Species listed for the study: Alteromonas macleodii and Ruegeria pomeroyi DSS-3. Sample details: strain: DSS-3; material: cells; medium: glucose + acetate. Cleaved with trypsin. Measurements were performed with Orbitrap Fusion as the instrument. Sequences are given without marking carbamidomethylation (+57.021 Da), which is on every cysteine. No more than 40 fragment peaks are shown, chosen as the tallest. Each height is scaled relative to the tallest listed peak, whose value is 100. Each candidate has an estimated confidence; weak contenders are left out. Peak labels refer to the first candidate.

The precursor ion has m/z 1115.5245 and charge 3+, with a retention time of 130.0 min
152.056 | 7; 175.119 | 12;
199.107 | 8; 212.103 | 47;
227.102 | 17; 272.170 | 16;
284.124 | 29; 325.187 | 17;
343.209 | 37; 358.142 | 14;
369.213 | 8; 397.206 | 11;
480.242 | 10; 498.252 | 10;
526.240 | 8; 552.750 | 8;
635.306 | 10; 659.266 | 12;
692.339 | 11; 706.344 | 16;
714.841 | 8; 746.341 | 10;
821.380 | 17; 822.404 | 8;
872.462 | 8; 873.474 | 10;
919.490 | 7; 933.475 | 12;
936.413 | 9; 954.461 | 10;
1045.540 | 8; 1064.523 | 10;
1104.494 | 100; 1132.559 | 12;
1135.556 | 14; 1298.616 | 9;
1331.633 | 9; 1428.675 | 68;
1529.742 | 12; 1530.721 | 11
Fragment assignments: 175.12 [y1 +R] | 272.17 [y2 +P] | 343.21 [y3 +A] | 692.34 [y6 +YAD] | 821.38 [y7 +E] | 936.41 [y8 +D] | 1104.49 [y10 +PA] | 552.75 [y10^2+] | 1331.63 [y12 +NI] | 1428.68 [y13 +P] | 714.84 [y13^2+] | 954.46 [y18-H2O^2+] | 199.11 [internal TP] | 212.10 [internal PN] | 227.10 [internal PE] | 284.12 [internal PEG] | 325.19 [internal PNI] | 369.21 [internal GLTP] | 397.21 [internal PEGL] | 498.25 [internal PEGLT]
ID: YTPSTTFETFPFPEGLTPNIPADEYADAPR, 90%
Modifications: none
Molecular formula: C154H218N34O50
Explained intensity: 69%
Protein match: site-specific DNA-methyltransferase (adenine-specific) (SPO1926, Q5LS45)
Position in protein: 822-851
Organism: Ruegeria pomeroyi
Precursor neutral mass: 3343.552 Da
Residues the ladder does not order: Y1-T17, N19-I20, P21-A22, Y25-D27